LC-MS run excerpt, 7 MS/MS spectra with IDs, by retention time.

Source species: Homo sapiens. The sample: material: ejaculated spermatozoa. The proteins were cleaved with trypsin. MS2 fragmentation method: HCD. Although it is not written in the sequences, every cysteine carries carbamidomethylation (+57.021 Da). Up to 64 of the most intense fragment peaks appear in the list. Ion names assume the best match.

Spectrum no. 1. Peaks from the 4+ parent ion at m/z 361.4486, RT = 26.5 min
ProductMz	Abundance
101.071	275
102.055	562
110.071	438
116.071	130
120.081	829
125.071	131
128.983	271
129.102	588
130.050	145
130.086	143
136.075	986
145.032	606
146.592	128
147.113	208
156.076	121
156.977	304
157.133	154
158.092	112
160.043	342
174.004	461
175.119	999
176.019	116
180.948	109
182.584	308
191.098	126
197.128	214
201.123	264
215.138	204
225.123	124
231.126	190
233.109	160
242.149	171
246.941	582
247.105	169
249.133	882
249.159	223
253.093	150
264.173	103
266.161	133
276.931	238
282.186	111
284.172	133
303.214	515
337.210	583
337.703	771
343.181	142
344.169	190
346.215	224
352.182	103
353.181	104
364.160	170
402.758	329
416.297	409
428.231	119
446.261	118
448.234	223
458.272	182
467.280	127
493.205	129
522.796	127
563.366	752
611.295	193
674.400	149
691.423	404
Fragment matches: 175.119: y1 +R, 303.214: y2 +K, 416.297: y3 +L, 563.366: y4 +F, 282.186: y4^2+, 691.423: y5 +Q, 346.215: y5^2+, 402.758: y6^2+ +I, 467.280: y7^2+ +E, 266.161: b2 +KH, 191.098: b3^2+ +N[+0.9840], 158.092: y1-NH3, 674.400: y5-NH3, 337.703: y5-NH3^2+, 458.272: y7-H2O^2+, 522.796: y8-H2O^2+, 249.133: b2-NH3, 125.071: b2-NH3^2+, 364.160: b3-NH3, 182.584: b3-NH3^2+, 493.205: b4-NH3, 247.105: b4-NH3^2+, 242.149: internal IQ, 253.093: internal HN[+0.9840], 101.071: imm. Q, 102.055: imm. E, 110.071: imm. H, 120.081: imm. F
First choice: KHN[+0.9840]EEIQFLKR (99%)

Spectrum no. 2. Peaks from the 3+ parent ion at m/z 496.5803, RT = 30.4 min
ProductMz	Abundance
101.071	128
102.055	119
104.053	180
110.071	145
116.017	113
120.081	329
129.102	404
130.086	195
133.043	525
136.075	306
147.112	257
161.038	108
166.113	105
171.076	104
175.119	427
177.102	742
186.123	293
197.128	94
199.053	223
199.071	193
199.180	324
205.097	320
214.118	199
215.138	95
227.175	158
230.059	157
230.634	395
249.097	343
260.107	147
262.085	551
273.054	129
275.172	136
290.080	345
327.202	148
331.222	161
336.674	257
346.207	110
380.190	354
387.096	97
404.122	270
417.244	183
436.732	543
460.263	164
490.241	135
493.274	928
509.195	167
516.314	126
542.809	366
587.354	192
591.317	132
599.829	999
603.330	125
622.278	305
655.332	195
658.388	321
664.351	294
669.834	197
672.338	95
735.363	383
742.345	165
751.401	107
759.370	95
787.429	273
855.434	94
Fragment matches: 175.119: y1 +R, 331.222: y2 +R, 166.113: y2^2+, 460.263: y3 +E, 230.634: y3^2+, 672.338: y5 +PD, 336.674: y5^2+, 759.370: y6 +S, 380.190: y6^2+, 436.732: y7^2+ +L, 493.274: y8^2+ +L, 542.809: y9^2+ +V, 599.829: y10^2+ +N, 664.351: y11^2+ +E, 290.080: b2 +CE, 404.122: b3 +N, 742.345: y6-NH3, 855.434: y7-NH3, 591.317: y10-NH3^2+, 387.096: b3-NH3, 133.043: a1, 262.085: a2, 186.123: internal NV-CO, 199.180: internal LL-CO, 214.118: internal NV, 227.175: internal LL, 327.202: internal NVL, 102.055: imm. E
First choice: CENVLLSPDERR (99%)

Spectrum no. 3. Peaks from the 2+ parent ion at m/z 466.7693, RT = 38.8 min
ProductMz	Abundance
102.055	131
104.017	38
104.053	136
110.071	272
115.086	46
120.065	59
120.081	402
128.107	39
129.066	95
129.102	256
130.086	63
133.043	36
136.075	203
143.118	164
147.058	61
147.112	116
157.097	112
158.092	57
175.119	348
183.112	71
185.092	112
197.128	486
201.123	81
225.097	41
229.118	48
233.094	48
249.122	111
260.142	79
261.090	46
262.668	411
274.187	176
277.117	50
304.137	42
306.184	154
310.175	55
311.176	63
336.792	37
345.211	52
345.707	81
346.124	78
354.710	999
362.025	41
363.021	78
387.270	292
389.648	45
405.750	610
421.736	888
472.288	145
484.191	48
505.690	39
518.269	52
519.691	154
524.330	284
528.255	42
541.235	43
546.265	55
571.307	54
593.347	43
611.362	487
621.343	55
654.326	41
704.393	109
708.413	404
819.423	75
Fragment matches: 175.119: y1 +R, 274.187: y2 +V, 387.270: y3 +I, 524.330: y4 +H, 262.668: y4^2+, 611.362: y5 +S, 306.184: y5^2+, 708.413: y6 +P, 354.710: y6^2+, 546.265: b5, 158.092: y1-NH3, 593.347: y5-H2O, 345.707: y6-H2O^2+, 528.255: b5-H2O, 197.128: a2, 518.269: a5, 157.097: internal PS-CO, 185.092: internal PS, 225.097: internal SH, 110.071: imm. H
First choice: [-17.0265]-QIPSHIVR (99%)

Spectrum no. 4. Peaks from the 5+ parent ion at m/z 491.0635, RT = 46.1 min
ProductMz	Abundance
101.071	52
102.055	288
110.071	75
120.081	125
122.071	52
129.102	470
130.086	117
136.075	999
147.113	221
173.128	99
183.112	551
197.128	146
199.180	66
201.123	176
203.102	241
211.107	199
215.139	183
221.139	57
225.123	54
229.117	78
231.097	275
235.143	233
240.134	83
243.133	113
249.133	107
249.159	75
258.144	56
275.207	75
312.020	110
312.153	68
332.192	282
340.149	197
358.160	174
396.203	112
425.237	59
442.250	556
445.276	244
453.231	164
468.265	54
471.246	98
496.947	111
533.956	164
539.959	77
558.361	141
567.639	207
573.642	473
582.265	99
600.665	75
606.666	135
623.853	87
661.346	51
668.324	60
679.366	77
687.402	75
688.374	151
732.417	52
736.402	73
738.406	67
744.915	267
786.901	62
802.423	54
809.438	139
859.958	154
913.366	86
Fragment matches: 147.113: y1 +K, 275.207: y2 +K, 732.417: y6, 623.853: y10^2+, 688.374: y11^2+ +E, 744.915: y12^2+ +I, 496.947: y12^3+, 809.438: y13^2+ +E, 539.959: y13^3+, 859.958: y14^2+ +T, 573.642: y14^3+, 606.666: y15^3+ +V, 229.117: b2 +EV, 358.160: b3 +E, 471.246: b4 +L, 129.102: y1-H2O, 130.086: y1-NH3, 679.366: y11-H2O^2+, 736.402: y12-NH3^2+, 211.107: b2-H2O, 340.149: b3-H2O, 453.231: b4-H2O, 102.055: a1, 201.123: a2, 203.102: internal TE-CO, 215.139: internal EL-CO, 225.123: internal EL-H2O, 231.097: internal TE, 240.134: internal EK-H2O, 243.133: internal EL, 258.144: internal EK, 136.075: imm. Y
First choice: EVELYVTEIEKEKEEAEKKK (99%)

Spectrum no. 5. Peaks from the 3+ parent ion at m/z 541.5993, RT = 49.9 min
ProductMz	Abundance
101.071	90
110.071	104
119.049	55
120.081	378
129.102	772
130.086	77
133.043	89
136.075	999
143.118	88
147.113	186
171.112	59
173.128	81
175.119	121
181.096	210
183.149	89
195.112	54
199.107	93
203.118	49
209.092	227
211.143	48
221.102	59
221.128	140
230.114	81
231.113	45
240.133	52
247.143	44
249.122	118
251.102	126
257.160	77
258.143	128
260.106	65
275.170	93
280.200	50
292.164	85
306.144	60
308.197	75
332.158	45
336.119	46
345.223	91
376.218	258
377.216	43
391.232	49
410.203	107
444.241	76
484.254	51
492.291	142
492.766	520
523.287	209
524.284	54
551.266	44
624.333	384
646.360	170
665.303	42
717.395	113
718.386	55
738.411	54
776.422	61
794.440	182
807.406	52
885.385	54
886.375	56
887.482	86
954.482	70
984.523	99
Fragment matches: 147.113: y1 +K, 275.170: y2 +Q, 376.218: y3 +T, 523.287: y4 +F, 624.333: y5 +T, 794.440: y7 +GL, 292.164: b2 +YK, 391.232: b3 +V, 551.266: b4 +C, 886.375: b7 +N[+0.9840]YG, 129.102: y1-H2O, 130.086: y1-NH3, 257.160: y2-H2O, 258.143: y2-NH3, 776.422: y7-H2O, 336.119: internal N[+0.9840]YG, 101.071: imm. Q, 120.081: imm. F, 133.043: imm. C(cam), 136.075: imm. Y
First choice: YKVCN[+0.9840]YGLTFTQK (95%); else YKVCNYGLTFTQK picked at isotope +1 (5%)

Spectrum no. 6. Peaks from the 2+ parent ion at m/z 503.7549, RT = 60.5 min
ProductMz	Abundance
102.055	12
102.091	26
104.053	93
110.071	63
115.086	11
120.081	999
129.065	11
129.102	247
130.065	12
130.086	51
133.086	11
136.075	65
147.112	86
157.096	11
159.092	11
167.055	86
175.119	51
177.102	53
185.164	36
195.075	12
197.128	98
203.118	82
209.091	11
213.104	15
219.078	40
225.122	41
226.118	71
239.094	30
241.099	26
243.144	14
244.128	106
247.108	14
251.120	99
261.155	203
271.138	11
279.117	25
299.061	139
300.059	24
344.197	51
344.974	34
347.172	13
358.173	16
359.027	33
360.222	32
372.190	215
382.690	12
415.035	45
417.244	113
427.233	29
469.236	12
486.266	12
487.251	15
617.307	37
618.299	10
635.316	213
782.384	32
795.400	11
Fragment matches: 147.112: y1 +K, 261.155: y2 +N, 360.222: y3 +V, 417.244: y4 +G, 635.316: y6 +MS, 782.384: y7 +F, 225.122: b2 +[-17.0265]-QL, 372.190: b3 +F, 129.102: y1-H2O, 130.086: y1-NH3, 243.144: y2-H2O, 244.128: y2-NH3, 486.266: y5-H2O, 487.251: y5-NH3, 617.307: y6-H2O, 382.690: y7-H2O^2+, 197.128: a2, 344.197: a3, 157.096: internal GV, 219.078: internal MS, 251.120: internal FM-CO, 271.138: internal GVN, 279.117: internal FM, 358.173: internal SGVN, 104.053: imm. M, 120.081: imm. F
First choice: [-17.0265]-QLFMSGVNK (99%)

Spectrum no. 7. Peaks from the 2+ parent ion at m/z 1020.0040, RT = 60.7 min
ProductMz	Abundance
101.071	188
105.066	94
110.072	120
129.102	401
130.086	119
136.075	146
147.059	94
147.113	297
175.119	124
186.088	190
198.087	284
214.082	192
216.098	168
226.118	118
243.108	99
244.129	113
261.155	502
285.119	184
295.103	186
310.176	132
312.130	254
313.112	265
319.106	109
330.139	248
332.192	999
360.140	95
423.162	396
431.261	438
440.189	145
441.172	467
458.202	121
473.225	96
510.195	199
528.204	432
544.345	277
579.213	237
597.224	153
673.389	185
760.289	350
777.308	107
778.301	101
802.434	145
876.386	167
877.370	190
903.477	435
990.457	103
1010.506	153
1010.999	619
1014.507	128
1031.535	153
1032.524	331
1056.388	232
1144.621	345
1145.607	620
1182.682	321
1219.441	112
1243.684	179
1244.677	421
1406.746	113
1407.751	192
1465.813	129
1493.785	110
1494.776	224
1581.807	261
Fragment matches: 147.113: y1 +K, 261.155: y2 +N, 332.192: y3 +A, 431.261: y4 +V, 544.345: y5 +L, 673.389: y6 +E, 802.434: y7 +E, 903.477: y8 +T, 1032.524: y9 +Q[+0.9840], 1145.607: y10 +L, 1244.677: y11 +V, 1407.751: y12 +Y, 1494.776: y13 +S, 1581.807: y14 +S, 186.088: b2 +QG, 243.108: b3 +G, 330.139: b4 +S, 458.202: b5 +Q, 129.102: y1-H2O, 130.086: y1-NH3, 244.129: y2-NH3, 1014.507: y9-H2O, 312.130: b4-H2O, 313.112: b4-NH3, 440.189: b5-H2O, 441.172: b5-NH3, 528.204: b6-NH3, 777.308: b8-H2O, 778.301: b8-NH3, 876.386: b9-H2O, 877.370: b9-NH3, 990.457: b10-NH3, 101.071: a1, 1010.999: p-H2O^2+, 198.087: internal SQ-H2O, 216.098: internal SQ, 360.140: internal Q[+0.9840]TE, 473.225: internal LQ[+0.9840]TE, 136.075: imm. Y
First choice: QGGSQSSYVLQ[+0.9840]TEELVANK (90%); else QGGSQSSYVLQTEELVANK picked at isotope +1 (5%)